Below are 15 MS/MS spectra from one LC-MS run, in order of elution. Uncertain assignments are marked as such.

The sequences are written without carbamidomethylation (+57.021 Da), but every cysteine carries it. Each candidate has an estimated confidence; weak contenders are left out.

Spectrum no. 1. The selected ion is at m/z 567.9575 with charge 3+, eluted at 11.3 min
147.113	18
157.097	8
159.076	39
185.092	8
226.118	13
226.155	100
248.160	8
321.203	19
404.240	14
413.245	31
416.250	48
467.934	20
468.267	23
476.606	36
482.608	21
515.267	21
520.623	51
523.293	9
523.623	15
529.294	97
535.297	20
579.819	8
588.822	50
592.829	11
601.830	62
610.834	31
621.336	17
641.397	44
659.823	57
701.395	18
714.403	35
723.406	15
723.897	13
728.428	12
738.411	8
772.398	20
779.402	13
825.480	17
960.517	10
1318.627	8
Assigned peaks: 147.113 -> y1, 159.076 -> b2, 248.160 -> y2, 321.203 -> y6(2+), 404.240 -> y8-H2O(2+), 413.245 -> y8(2+), 416.250 -> y4, 515.267 -> y14(3+), 535.297 -> precursor-H3PO4(3+), 610.834 -> y12-H3PO4(2+), 641.397 -> y6, 659.823 -> y12(2+), 723.406 -> y14-H3PO4(2+), 728.428 -> y7, 772.398 -> y14(2+), 779.402 -> b8-H3PO4, 825.480 -> y8, 1318.627 -> y12
Best match: SAPKPQTS[Phospho]PSPKPATK [75%]; SAPKPQT[Phospho]SPSPKPATK [25%]
Species: Mus musculus

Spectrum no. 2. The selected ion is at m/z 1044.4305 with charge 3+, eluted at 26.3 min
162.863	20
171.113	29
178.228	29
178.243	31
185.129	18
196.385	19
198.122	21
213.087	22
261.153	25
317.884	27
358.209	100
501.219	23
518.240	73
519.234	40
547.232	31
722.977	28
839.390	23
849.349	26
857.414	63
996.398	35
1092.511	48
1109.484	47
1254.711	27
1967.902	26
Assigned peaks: 171.113 -> a2, 213.087 -> int(PD), 261.153 -> y2, 358.209 -> y3, 501.219 -> y4-NH3, 518.240 -> y4, 547.232 -> b6-H2O, 849.349 -> b9-H2O, 857.414 -> y7, 996.398 -> b10, 1109.484 -> b11
Best match: TPDGGHSSQEIKSETSS[Phospho]NPSS[Phospho]PEICPNK as its M+1 isotope [15%]; TPDGGHSSQEIKSETSSNPS[Phospho]S[Phospho]PEICPNK as its M+1 isotope [10%]; TPDGGHSSQEIKSETS[Phospho]SNPSS[Phospho]PEICPNK as its M+1 isotope [5%]; TPDGGHSSQEIKS[Phospho]ETSSNPSS[Phospho]PEICPNK as its M+1 isotope [5%]

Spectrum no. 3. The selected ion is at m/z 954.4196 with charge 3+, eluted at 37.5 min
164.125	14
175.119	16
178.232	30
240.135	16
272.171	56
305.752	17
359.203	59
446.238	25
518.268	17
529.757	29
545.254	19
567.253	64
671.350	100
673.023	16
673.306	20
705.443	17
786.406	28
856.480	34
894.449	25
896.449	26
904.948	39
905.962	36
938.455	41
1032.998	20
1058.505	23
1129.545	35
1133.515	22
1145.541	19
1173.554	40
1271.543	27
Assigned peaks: 175.119 -> y1, 240.135 -> b2-NH3, 272.171 -> y2, 359.203 -> y3, 446.238 -> y4, 518.268 -> y10-H3PO4(2+), 529.757 -> b10(2+), 567.253 -> y10(2+), 671.350 -> y6, 673.306 -> b6, 786.406 -> b7, 938.455 -> y9-H3PO4, 1058.505 -> b10, 1133.515 -> y10, 1145.541 -> b11
Best match: KQAEDTISNASSQLSS[Phospho]PPTS[Phospho]PQSSPR as its M+1 isotope [40%]; KQAEDTISNASSQLS[Phospho]SPPTS[Phospho]PQSSPR as its M+1 isotope [30%]; KQAEDTISNASSQLSS[Phospho]PPT[Phospho]SPQSSPR as its M+1 isotope [5%]; KQAEDTISNASSQLS[Phospho]SPPT[Phospho]SPQSSPR as its M+1 isotope [5%]
Species: Mus musculus

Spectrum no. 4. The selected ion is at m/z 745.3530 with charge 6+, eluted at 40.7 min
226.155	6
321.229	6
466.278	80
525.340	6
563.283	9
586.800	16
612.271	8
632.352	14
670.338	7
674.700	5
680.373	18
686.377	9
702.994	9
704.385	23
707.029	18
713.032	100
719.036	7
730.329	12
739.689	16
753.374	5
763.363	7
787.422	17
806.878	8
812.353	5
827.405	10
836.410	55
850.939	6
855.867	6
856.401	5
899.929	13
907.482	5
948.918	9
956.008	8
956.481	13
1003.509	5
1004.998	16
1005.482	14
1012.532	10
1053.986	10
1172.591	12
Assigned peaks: no assignments
Best match: no reliable match

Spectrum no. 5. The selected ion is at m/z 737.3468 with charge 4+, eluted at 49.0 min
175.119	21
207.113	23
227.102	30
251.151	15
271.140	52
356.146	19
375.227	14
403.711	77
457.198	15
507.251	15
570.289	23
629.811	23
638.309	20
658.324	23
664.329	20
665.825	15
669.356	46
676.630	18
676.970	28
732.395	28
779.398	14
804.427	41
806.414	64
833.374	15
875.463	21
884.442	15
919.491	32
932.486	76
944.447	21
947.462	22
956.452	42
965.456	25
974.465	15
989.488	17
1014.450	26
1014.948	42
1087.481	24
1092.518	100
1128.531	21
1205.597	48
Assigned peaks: 175.119 -> y1, 356.146 -> int(PEE), 403.711 -> b8(2+), 457.198 -> b5, 507.251 -> y5, 570.289 -> b6, 669.356 -> b7, 676.630 -> y18(3+), 676.970 -> y18(3+) iso1, 732.395 -> y7, 806.414 -> b8, 919.491 -> b9, 965.456 -> b18-NH3(2+), 989.488 -> y10-H3PO4, 1014.450 -> y18(2+), 1014.948 -> y18(2+) iso1, 1087.481 -> y10
Best match: PGSSQLVHIPEETQENISTS[Phospho]PKSSSAR [60%]; PGSSQLVHIPEETQENIS[Phospho]TSPKSSSAR [20%]; PGSSQLVHIPEETQENIST[Phospho]SPKSSSAR [10%]
Species: Mus musculus

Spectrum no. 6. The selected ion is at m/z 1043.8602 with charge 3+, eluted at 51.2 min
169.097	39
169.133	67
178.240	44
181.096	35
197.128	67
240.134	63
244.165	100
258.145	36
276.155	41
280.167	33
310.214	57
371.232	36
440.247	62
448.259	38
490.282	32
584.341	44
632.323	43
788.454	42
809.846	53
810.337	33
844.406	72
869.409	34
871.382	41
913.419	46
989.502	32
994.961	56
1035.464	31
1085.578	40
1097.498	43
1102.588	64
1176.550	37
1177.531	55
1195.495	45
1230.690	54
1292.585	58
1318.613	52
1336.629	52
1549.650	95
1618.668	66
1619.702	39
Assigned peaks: 169.097 -> int(PA), 169.133 -> a2, 197.128 -> b2, 240.134 -> int(PAA), 244.165 -> y2, 310.214 -> b3, 632.323 -> y6, 788.454 -> b7, 844.406 -> y8, 913.419 -> y9-H3PO4, 989.502 -> b9, 1085.578 -> b10-NH3, 1097.498 -> y11-H3PO4, 1102.588 -> b10, 1195.495 -> y11, 1230.690 -> b11, 1336.629 -> y14-H3PO4
Best match: PVLLNNHSNLKPAPTVPAAPSS[Phospho]PDATSEPK [80%]; PVLLNNHSNLKPAPTVPAAPS[Phospho]SPDATSEPK [10%]
Species: Mus musculus

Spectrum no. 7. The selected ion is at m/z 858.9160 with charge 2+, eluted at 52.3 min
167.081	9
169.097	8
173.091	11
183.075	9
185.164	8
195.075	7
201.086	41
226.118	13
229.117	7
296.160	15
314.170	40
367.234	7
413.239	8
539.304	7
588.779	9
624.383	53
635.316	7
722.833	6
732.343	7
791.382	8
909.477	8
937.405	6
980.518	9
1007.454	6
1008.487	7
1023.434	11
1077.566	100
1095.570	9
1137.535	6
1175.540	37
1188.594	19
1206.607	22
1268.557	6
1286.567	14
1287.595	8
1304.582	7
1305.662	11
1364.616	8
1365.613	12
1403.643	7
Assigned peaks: 169.097 -> int(PA), 173.091 -> a2, 183.075 -> b2-H2O, 201.086 -> b2, 229.117 -> int(VE), 296.160 -> b3-H2O, 314.170 -> b3, 413.239 -> b4, 624.383 -> y6, 791.382 -> y7, 909.477 -> y9-H3PO4, 980.518 -> y10-H3PO4, 1007.454 -> y9, 1077.566 -> y11-H3PO4, 1175.540 -> y11, 1206.607 -> y12-H3PO4, 1286.567 -> y12-H2O, 1304.582 -> y12, 1305.662 -> y13-H3PO4, 1403.643 -> y13
Best match: EALVEPASES[Phospho]PRPALA [98%]
Theoretical neutral mass: 1715.8131 Da
Error: +2.5 ppm
Species: Mus musculus
Stretches of unproven order: E1-A2, P6-A7, S8-E9, P11-A16

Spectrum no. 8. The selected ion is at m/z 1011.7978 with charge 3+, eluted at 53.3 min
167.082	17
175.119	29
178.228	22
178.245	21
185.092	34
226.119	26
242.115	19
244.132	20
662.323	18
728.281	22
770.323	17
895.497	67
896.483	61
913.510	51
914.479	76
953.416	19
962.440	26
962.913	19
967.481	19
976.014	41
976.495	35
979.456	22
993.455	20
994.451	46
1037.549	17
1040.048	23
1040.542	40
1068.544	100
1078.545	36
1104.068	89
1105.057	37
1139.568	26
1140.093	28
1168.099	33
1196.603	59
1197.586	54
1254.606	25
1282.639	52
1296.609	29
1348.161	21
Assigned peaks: 175.119 -> y1, 242.115 -> b3-H3PO4, 728.281 -> b9-H3PO4, 967.481 -> y21-NH3(2+), 976.014 -> y21(2+), 1040.048 -> y23(2+), 1040.542 -> y23(2+) iso1, 1068.544 -> y24(2+), 1104.068 -> y25(2+), 1139.568 -> y26(2+), 1168.099 -> y27(2+), 1196.603 -> y28(2+), 1282.639 -> y30(2+)
Best match: TAS[Phospho]EGDGGAAGGAGTAGGRPMSVAGSPLSPGPVR as its M+1 isotope [50%]; T[Phospho]ASEGDGGAAGGAGTAGGRPMSVAGSPLSPGPVR as its M+1 isotope [40%]
Species: Mus musculus

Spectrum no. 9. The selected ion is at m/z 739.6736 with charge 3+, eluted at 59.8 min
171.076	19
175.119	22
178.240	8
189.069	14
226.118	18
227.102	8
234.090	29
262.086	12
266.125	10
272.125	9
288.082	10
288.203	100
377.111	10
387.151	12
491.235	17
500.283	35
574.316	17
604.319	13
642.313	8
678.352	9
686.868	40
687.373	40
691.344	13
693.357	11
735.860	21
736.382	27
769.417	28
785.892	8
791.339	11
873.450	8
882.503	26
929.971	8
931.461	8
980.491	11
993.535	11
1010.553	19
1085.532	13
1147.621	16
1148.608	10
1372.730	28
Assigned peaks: 175.119 -> y1, 226.118 -> int(PQ), 234.090 -> a2, 262.086 -> b2, 266.125 -> int(QH), 272.125 -> int(N[Deamidated]GV), 288.082 -> int(DN[Deamidated]G), 288.203 -> y2, 377.111 -> b3, 387.151 -> int(DN[Deamidated]GV), 491.235 -> int(PQHQ), 500.283 -> y4, 574.316 -> y10-H3PO4(2+), 604.319 -> int(PQHQL), 686.868 -> y12-H3PO4(2+), 687.373 -> y12-H3PO4(2+) iso1, 735.860 -> y12(2+), 769.417 -> y7-H3PO4, 882.503 -> y8-H3PO4, 980.491 -> y8, 1147.621 -> y10-H3PO4, 1372.730 -> y12-H3PO4
Best match: CTDN[Deamidated]GVVPQHQLS[Phospho]ISPDIR [50%]; CTDNGVVPQHQLSIS[Phospho]PDIR as its M+1 isotope [35%]
Species: Mus musculus

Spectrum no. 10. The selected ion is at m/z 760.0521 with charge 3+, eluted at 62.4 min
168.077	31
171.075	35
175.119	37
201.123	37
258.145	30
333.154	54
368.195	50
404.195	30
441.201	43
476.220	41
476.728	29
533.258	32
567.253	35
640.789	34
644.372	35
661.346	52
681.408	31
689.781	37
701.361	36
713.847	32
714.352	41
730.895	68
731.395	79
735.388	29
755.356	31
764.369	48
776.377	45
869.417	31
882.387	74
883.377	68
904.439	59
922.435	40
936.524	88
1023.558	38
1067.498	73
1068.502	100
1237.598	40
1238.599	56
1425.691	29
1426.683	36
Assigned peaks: 175.119 -> y1, 681.408 -> y6, 730.895 -> y15(2+), 731.395 -> y15(2+) iso1, 936.524 -> y9, 1023.558 -> y10
Best match: SS[Phospho]PPAPSLPPGSVSPGTPQALPR as its M+1 isotope [35%]; SSPPAPS[Phospho]LPPGSVSPGTPQALPR as its M+1 isotope [15%]; S[Phospho]SPPAPSLPPGSVSPGTPQALPR as its M+1 isotope [10%]

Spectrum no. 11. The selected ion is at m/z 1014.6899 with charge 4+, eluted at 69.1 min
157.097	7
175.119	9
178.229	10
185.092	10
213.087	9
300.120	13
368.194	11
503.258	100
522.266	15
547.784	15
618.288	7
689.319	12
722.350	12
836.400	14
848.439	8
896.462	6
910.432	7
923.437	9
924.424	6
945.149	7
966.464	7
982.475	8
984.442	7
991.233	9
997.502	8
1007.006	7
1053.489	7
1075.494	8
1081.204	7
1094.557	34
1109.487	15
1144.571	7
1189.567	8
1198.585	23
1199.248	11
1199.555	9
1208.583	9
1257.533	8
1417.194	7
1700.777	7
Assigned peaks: 157.097 -> a2, 175.119 -> y1, 185.092 -> b2, 300.120 -> b3, 503.258 -> y5, 618.288 -> y6, 689.319 -> y7, 836.400 -> y8, 923.437 -> y9, 1109.487 -> y11
Best match: SPDPEMVPRGS[Phospho]PVRHS[Phospho]PPELSQEEFGESFADPGSSR as its M+1 isotope [65%]; SPDPEMVPRGS[Phospho]PVRHSPPELS[Phospho]QEEFGESFADPGSSR as its M+1 isotope [10%]; SPDPEMVPRGSPVRHS[Phospho]PPELS[Phospho]QEEFGESFADPGSSR as its M+1 isotope [10%]
Species: Mus musculus

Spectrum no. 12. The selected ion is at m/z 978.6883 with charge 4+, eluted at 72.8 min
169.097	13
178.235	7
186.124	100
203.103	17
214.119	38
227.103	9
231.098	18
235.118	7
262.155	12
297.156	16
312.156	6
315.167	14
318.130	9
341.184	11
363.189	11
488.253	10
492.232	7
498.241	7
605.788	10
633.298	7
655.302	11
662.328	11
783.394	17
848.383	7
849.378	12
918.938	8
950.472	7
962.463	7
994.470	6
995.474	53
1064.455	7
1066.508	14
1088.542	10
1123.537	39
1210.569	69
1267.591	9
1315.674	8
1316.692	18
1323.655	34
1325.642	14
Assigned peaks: 169.097 -> int(AP), 186.124 -> a2, 203.103 -> int(TE-CO), 214.119 -> b2, 227.103 -> int(PE), 231.098 -> int(TE), 235.118 -> int(PH), 297.156 -> b3-H2O, 315.167 -> b3, 318.130 -> int(TES), 341.184 -> int(PDK), 363.189 -> y3, 492.232 -> y4, 498.241 -> y8(2+), 605.788 -> y11(2+), 655.302 -> y5, 662.328 -> y12(2+), 783.394 -> y6, 995.474 -> y8, 1066.508 -> y9, 1123.537 -> y10, 1210.569 -> y11, 1323.655 -> y12
Best match: NVTESSSFSGGDNPHVLYS[Phospho]PEFRISGAPDKYESEK as its M+1 isotope [35%]; NVTESS[Phospho]SFSGGDN[Deamidated]PHVLYSPEFRISGAPDKYESEK [15%]; NVTESS[Phospho]SFSGGDNPHVLYSPEFRISGAPDKYESEK as its M+1 isotope [10%]; NVTESSS[Phospho]FSGGDNPHVLYSPEFRISGAPDKYESEK as its M+1 isotope [10%]

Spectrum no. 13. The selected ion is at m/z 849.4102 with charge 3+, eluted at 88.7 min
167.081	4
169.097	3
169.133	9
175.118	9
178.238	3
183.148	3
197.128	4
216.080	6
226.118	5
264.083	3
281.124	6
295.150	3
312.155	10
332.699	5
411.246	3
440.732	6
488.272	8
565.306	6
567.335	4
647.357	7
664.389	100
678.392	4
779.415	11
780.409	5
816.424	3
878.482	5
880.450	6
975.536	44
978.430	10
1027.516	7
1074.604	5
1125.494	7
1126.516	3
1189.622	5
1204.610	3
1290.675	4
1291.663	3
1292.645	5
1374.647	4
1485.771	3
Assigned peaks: 167.081 -> b2-H3PO4, 169.133 -> int(VP-CO), 175.118 -> y1, 197.128 -> int(VP), 281.124 -> b3-H3PO4, 295.150 -> y2-NH3, 312.155 -> int(DVP), 332.699 -> y6(2+), 411.246 -> y3, 440.732 -> b9-H3PO4(2+), 488.272 -> y9(2+), 565.306 -> b6-H3PO4, 567.335 -> y5, 647.357 -> y6-NH3, 664.389 -> y6, 678.392 -> b7-H3PO4, 779.415 -> y7, 878.482 -> y8, 880.450 -> b9-H3PO4, 975.536 -> y9, 978.430 -> b9, 1027.516 -> b10-H3PO4, 1074.604 -> y10, 1125.494 -> b10, 1189.622 -> y11, 1290.675 -> y12
Best match: S[Phospho]PNKGVLSDFMTDVPVDPGVVHR [99%]
Theoretical neutral mass: 2545.2036 Da
Error: +2.0 ppm
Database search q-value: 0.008
Species: Mus musculus
Stretches of unproven order: S1-D9, G19-V20, V21-H22

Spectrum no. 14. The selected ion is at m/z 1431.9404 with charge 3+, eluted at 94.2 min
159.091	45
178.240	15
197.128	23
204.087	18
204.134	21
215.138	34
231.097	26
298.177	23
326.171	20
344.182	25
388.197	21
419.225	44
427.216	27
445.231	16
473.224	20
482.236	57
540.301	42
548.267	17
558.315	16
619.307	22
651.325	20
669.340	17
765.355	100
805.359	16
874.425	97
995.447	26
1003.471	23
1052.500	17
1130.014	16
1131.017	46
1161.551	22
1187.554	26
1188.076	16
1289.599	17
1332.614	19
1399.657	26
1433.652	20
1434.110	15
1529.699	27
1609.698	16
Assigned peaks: 159.091 -> immonium W, 482.236 -> y4, 765.355 -> y7, 1130.014 -> y22(2+)
Best match: ATGWWS[Phospho]SDDNLDSDSGFLGGRPPGEPGGPFCLDAPDGSYR as its M+1 isotope [20%]; ATGWWSSDDNLDS[Phospho]DSGFLGGRPPGEPGGPFCLDAPDGSYR as its M+1 isotope [10%]; ATGWWSS[Phospho]DDNLDSDSGFLGGRPPGEPGGPFCLDAPDGSYR as its M+1 isotope [10%]; ATGWWSSDDNLDSDS[Phospho]GFLGGRPPGEPGGPFCLDAPDGSYR as its M+1 isotope [10%]

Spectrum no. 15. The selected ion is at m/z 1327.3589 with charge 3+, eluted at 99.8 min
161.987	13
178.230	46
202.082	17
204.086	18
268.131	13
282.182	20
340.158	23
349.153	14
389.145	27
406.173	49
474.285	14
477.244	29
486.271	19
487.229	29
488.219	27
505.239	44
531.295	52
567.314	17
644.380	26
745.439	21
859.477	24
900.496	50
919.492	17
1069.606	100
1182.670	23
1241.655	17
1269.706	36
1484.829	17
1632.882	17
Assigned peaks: 202.082 -> b2, 282.182 -> int(PLA), 340.158 -> int(PNQ), 349.153 -> b3, 389.145 -> b4-NH3, 406.173 -> b4, 477.244 -> a5, 487.229 -> b5-H2O, 488.219 -> b5-NH3, 505.239 -> b5, 531.295 -> y5, 567.314 -> int(PSTPLA), 644.380 -> y6, 745.439 -> y7, 859.477 -> y8, 1069.606 -> y10, 1182.670 -> y11, 1269.706 -> y12
Best match: NSFGVIPSTPLAIHT[Phospho]PLMPNQSIDVSLPLNTLGPVMK as its M+1 isotope [30%]; NSFGVIPST[Phospho]PLAIHTPLMPNQSIDVSLPLNTLGPVMK as its M+1 isotope [25%]; NSFGVIPSTPLAIHTPLMPNQS[Phospho]IDVSLPLNTLGPVMK as its M+1 isotope [20%]; NSFGVIPS[Phospho]TPLAIHTPLMPNQSIDVSLPLNTLGPVMK as its M+1 isotope [10%]
Species: Mus musculus

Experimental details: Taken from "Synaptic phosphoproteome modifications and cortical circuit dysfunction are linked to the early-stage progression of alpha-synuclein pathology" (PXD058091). Sample organism: Mus musculus. Conditions of this sample: strain: C57; material: sensorimotor cortex homogenate; treatment: alpha-synuclein preformed fibrils; time: 3 months post-injection; extract: phosphopeptide enrichment (PolyMAC). The protease used was trypsin. Mass spectrometer Orbitrap Fusion Lumos, fragmentation HCD.